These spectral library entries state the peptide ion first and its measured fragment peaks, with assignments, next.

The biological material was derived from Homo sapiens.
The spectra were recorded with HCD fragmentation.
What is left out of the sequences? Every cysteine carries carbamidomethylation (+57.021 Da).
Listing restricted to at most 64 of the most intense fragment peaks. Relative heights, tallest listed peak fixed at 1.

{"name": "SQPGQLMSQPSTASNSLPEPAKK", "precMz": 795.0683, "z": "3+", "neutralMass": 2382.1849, "peakList": [
  {"mz": 1084.555, "intensity": 1.000, "ann": "y21++"},
  {"mz": 216.098, "intensity": 0.978, "ann": "b2+"},
  {"mz": 669.394, "intensity": 0.892, "ann": "y6+"},
  {"mz": 105.066, "intensity": 0.671},
  {"mz": 986.531, "intensity": 0.657},
  {"mz": 283.141, "intensity": 0.601, "ann": "internal QPG"},
  {"mz": 1426.755, "intensity": 0.535, "ann": "y14+"},
  {"mz": 723.707, "intensity": 0.497, "ann": "y21+++ isotope"},
  {"mz": 742.354, "intensity": 0.448, "ann": "b7+"},
  {"mz": 713.882, "intensity": 0.436, "ann": "y14++"},
  {"mz": 443.299, "intensity": 0.426, "ann": "y4+"},
  {"mz": 181.061, "intensity": 0.400},
  {"mz": 358.209, "intensity": 0.347},
  {"mz": 129.103, "intensity": 0.312, "ann": "y1-H2O+"},
  {"mz": 396.225, "intensity": 0.306, "ann": "internal PGQL"},
  {"mz": 723.371, "intensity": 0.301, "ann": "y21+++"},
  {"mz": 741.383, "intensity": 0.282},
  {"mz": 175.120, "intensity": 0.228},
  {"mz": 527.265, "intensity": 0.222, "ann": "internal PGQLM"},
  {"mz": 1070.586, "intensity": 0.215, "ann": "y10+"},
  {"mz": 887.445, "intensity": 0.207, "ann": "y17++ isotope"},
  {"mz": 199.072, "intensity": 0.206, "ann": "b2-NH3+"},
  {"mz": 505.189, "intensity": 0.201},
  {"mz": 1076.048, "intensity": 0.191, "ann": "y21-NH3++"},
  {"mz": 487.179, "intensity": 0.188},
  {"mz": 821.927, "intensity": 0.184, "ann": "y16++ isotope"},
  {"mz": 629.331, "intensity": 0.182},
  {"mz": 992.505, "intensity": 0.179},
  {"mz": 886.944, "intensity": 0.174, "ann": "y17++"},
  {"mz": 297.192, "intensity": 0.168, "ann": "internal PAK"},
  {"mz": 943.488, "intensity": 0.158, "ann": "y18++"},
  {"mz": 147.113, "intensity": 0.153, "ann": "y1+"},
  {"mz": 598.764, "intensity": 0.153},
  {"mz": 130.087, "intensity": 0.153, "ann": "y1-NH3+"},
  {"mz": 136.076, "intensity": 0.148},
  {"mz": 821.427, "intensity": 0.145, "ann": "y16++"},
  {"mz": 1141.621, "intensity": 0.140, "ann": "y11+"},
  {"mz": 1036.028, "intensity": 0.133, "ann": "y20++"},
  {"mz": 469.170, "intensity": 0.130},
  {"mz": 992.010, "intensity": 0.130},
  {"mz": 535.796, "intensity": 0.120, "ann": "y10++"},
  {"mz": 110.072, "intensity": 0.115},
  {"mz": 782.476, "intensity": 0.076, "ann": "y7+"},
  {"mz": 188.103, "intensity": 0.072, "ann": "a2+"},
  {"mz": 724.347, "intensity": 0.072, "ann": "b7-H2O+"},
  {"mz": 101.072, "intensity": 0.071, "ann": "Imm-Q"},
  {"mz": 869.510, "intensity": 0.070, "ann": "y8+"},
  {"mz": 120.081, "intensity": 0.069},
  {"mz": 604.260, "intensity": 0.066},
  {"mz": 251.151, "intensity": 0.065},
  {"mz": 523.287, "intensity": 0.062, "ann": "internal PEPAK"},
  {"mz": 693.819, "intensity": 0.062},
  {"mz": 173.129, "intensity": 0.061},
  {"mz": 983.550, "intensity": 0.060, "ann": "y9+"},
  {"mz": 505.746, "intensity": 0.059},
  {"mz": 172.108, "intensity": 0.058},
  {"mz": 593.304, "intensity": 0.058, "ann": "b6-H2O+"},
  {"mz": 212.104, "intensity": 0.058},
  {"mz": 717.695, "intensity": 0.058},
  {"mz": 204.087, "intensity": 0.056},
  {"mz": 611.316, "intensity": 0.055, "ann": "b6+"},
  {"mz": 1008.516, "intensity": 0.054},
  {"mz": 1642.835, "intensity": 0.054},
  {"mz": 268.129, "intensity": 0.054}
]}
ID confidence: 99%

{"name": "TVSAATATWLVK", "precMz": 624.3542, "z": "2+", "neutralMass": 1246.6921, "peakList": [
  {"mz": 173.128, "intensity": 1.000, "ann": "a2+"},
  {"mz": 201.123, "intensity": 0.318, "ann": "b2+"},
  {"mz": 1047.582, "intensity": 0.243, "ann": "y10+"},
  {"mz": 120.081, "intensity": 0.222},
  {"mz": 103.075, "intensity": 0.169},
  {"mz": 239.095, "intensity": 0.167},
  {"mz": 263.138, "intensity": 0.152},
  {"mz": 129.102, "intensity": 0.150, "ann": "y1-H2O+"},
  {"mz": 133.086, "intensity": 0.140},
  {"mz": 136.075, "intensity": 0.131},
  {"mz": 147.113, "intensity": 0.119, "ann": "y1+"},
  {"mz": 225.043, "intensity": 0.106},
  {"mz": 110.071, "intensity": 0.101},
  {"mz": 101.071, "intensity": 0.092},
  {"mz": 652.377, "intensity": 0.086},
  {"mz": 889.513, "intensity": 0.083, "ann": "y8+"},
  {"mz": 295.103, "intensity": 0.077},
  {"mz": 818.476, "intensity": 0.073, "ann": "y7+"},
  {"mz": 159.076, "intensity": 0.071, "ann": "internal SA"},
  {"mz": 159.112, "intensity": 0.070, "ann": "internal VS-CO"},
  {"mz": 130.086, "intensity": 0.069, "ann": "y1-NH3+"},
  {"mz": 299.061, "intensity": 0.063},
  {"mz": 221.084, "intensity": 0.062},
  {"mz": 147.101, "intensity": 0.059},
  {"mz": 270.146, "intensity": 0.057, "ann": "b3-H2O+"},
  {"mz": 159.092, "intensity": 0.053, "ann": "Imm-W"},
  {"mz": 545.342, "intensity": 0.049, "ann": "y4+"},
  {"mz": 167.056, "intensity": 0.047},
  {"mz": 279.145, "intensity": 0.047},
  {"mz": 717.431, "intensity": 0.047, "ann": "y6+"},
  {"mz": 369.121, "intensity": 0.045},
  {"mz": 175.119, "intensity": 0.044},
  {"mz": 229.093, "intensity": 0.043},
  {"mz": 765.469, "intensity": 0.043},
  {"mz": 646.395, "intensity": 0.040, "ann": "y5+"},
  {"mz": 131.081, "intensity": 0.040, "ann": "internal SA-CO"},
  {"mz": 246.181, "intensity": 0.039, "ann": "y2+"},
  {"mz": 671.311, "intensity": 0.038},
  {"mz": 288.157, "intensity": 0.036, "ann": "b3+"},
  {"mz": 128.107, "intensity": 0.036},
  {"mz": 960.539, "intensity": 0.036},
  {"mz": 359.265, "intensity": 0.033, "ann": "y3+"},
  {"mz": 707.322, "intensity": 0.032},
  {"mz": 177.112, "intensity": 0.032},
  {"mz": 362.202, "intensity": 0.031},
  {"mz": 183.113, "intensity": 0.030, "ann": "b2-H2O+"},
  {"mz": 786.411, "intensity": 0.030},
  {"mz": 244.165, "intensity": 0.030},
  {"mz": 149.045, "intensity": 0.029},
  {"mz": 784.402, "intensity": 0.028},
  {"mz": 261.157, "intensity": 0.028},
  {"mz": 390.148, "intensity": 0.028},
  {"mz": 266.124, "intensity": 0.026},
  {"mz": 143.118, "intensity": 0.026},
  {"mz": 187.107, "intensity": 0.025, "ann": "internal VS"},
  {"mz": 675.334, "intensity": 0.025},
  {"mz": 653.300, "intensity": 0.025},
  {"mz": 313.151, "intensity": 0.024},
  {"mz": 988.450, "intensity": 0.024},
  {"mz": 211.144, "intensity": 0.023},
  {"mz": 1029.563, "intensity": 0.023, "ann": "y10-H2O+"},
  {"mz": 313.113, "intensity": 0.023},
  {"mz": 673.330, "intensity": 0.023},
  {"mz": 803.424, "intensity": 0.023}
]}
ID confidence: 99%